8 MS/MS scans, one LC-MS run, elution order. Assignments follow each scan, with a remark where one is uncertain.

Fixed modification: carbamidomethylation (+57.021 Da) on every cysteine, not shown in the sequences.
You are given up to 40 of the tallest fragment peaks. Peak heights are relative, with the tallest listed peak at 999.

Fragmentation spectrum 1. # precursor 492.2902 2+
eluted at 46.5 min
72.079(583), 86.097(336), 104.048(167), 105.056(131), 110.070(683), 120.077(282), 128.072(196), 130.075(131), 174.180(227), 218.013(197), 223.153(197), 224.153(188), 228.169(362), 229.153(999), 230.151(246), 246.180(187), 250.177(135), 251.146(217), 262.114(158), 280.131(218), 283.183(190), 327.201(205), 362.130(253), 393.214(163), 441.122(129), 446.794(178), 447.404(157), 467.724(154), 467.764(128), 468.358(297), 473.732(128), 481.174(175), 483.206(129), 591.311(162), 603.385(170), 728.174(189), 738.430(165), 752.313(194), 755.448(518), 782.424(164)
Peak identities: none
Top hit: not identified

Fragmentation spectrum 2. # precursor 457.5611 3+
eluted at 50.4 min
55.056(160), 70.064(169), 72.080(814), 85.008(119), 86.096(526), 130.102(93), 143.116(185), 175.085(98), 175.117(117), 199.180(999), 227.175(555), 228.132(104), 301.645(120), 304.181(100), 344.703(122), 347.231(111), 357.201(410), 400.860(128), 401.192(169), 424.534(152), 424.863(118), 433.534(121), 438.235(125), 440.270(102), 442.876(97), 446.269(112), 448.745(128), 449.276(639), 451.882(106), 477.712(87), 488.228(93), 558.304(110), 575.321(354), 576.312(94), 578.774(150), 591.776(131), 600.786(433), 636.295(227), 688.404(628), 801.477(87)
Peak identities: none
Top hit: no confident match

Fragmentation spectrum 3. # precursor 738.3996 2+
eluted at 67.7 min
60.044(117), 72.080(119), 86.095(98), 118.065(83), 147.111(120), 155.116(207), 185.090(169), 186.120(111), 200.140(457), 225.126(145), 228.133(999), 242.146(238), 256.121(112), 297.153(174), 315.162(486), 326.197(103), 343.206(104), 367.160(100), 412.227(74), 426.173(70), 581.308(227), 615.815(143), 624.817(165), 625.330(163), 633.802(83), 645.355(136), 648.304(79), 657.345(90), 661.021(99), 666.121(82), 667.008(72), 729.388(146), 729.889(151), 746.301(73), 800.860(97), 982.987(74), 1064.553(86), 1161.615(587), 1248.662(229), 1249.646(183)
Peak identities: none
Top hit: unidentified

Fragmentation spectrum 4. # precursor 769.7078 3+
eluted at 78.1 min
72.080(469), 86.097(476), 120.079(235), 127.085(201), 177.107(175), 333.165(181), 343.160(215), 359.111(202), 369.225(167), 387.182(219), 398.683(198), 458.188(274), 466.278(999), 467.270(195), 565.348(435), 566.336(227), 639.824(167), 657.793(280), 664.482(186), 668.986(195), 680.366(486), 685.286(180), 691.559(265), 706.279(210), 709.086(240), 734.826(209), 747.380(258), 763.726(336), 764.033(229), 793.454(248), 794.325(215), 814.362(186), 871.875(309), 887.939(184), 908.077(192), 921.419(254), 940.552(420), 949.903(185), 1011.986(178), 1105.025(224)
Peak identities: none
Top hit: no confident match

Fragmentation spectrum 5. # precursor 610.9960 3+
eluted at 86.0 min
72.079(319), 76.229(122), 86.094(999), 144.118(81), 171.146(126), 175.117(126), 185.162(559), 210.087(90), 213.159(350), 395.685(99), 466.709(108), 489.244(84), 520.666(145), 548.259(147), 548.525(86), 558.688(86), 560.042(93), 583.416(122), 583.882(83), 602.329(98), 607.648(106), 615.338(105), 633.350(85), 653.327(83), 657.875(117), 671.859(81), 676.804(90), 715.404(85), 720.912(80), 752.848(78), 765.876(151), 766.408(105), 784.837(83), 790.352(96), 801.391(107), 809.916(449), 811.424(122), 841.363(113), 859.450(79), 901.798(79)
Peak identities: 175.117 y1 | 489.244 y4 | 602.329 y5 | 715.404 y6 | 653.327 y12^2 | 809.916 y15^2 | 859.450 y16^2 | 213.159 b2 | 790.352 b7 | 765.876 y14-17^2 | 801.391 y15-17^2 | 185.162 a2 | 72.079 imm V | 86.094 imm L/I
Top hit: LVAELPEGGVLLLENAR and a calcium ion in place of two protons (+37.947 Da), position not fixed by the fragments
How sure: 0.90
Alternative assignments: -
Protein match: Phosphoglycerate kinase (L484_003013, W9QWX1)
Residues: 106-122

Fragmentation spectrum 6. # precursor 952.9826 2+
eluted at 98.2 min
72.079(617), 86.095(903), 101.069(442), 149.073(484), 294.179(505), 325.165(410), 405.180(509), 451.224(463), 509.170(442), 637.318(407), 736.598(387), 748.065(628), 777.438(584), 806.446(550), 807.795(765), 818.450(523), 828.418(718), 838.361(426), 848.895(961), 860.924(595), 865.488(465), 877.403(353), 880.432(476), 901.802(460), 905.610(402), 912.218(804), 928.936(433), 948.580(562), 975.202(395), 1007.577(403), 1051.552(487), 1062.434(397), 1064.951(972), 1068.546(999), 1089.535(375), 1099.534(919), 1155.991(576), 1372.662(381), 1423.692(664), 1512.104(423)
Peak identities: none
Top hit: none found

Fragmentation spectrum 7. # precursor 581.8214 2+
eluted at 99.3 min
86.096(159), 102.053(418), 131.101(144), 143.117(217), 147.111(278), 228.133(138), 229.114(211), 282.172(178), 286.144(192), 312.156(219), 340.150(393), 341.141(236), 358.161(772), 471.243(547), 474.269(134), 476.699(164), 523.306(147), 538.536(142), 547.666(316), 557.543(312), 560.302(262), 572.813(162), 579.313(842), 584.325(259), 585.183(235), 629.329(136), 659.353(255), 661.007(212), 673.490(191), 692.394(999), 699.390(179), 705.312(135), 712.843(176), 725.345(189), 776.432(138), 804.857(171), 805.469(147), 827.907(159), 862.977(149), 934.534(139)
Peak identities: 147.111 y1 | 579.313 y5 | 692.394 y6 | 805.469 y7 | 934.534 y8 | 229.114 b2 | 358.161 b3 | 471.243 b4 | 584.325 b5 | 340.150 b3-18 | 572.813 prec-18^2 | 86.096 imm L/I
Top hit: (+27.99)-LSELLGFEVK
How sure: 0.85
Alternative assignments: LS(+27.99)ELLGFEVK [0.05]
Mods: formylation on the N-terminus
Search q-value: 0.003
Protein match: Phosphoglycerate kinase (L484_003013, W9QWX1)
Residues: 84-93
Residues whose order the peaks leave open: L1-S2, G6-V9

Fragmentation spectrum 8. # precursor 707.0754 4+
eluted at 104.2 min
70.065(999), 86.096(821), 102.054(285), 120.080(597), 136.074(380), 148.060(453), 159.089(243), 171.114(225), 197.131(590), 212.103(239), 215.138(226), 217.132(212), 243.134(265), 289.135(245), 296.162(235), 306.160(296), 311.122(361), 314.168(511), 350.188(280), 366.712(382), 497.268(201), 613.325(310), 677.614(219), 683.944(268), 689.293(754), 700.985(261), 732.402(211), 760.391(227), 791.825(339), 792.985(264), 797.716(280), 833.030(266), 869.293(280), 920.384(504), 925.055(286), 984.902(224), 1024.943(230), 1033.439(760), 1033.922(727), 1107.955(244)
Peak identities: none
Top hit: unidentified

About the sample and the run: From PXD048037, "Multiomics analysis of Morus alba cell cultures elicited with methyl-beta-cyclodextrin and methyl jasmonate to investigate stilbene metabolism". This sample is of Morus alba origin. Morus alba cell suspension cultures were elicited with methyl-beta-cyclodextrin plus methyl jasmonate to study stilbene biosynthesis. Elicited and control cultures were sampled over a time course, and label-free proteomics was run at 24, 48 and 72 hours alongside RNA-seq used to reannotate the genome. Sample conditions: material: suspension culture cells; extract: total protein, phenol extraction, tryptic digest; time: 48 h. The protease here was trypsin. Instrument used: 6550 iFunnel Q-TOF LC/MS. Fragmentation used: CID.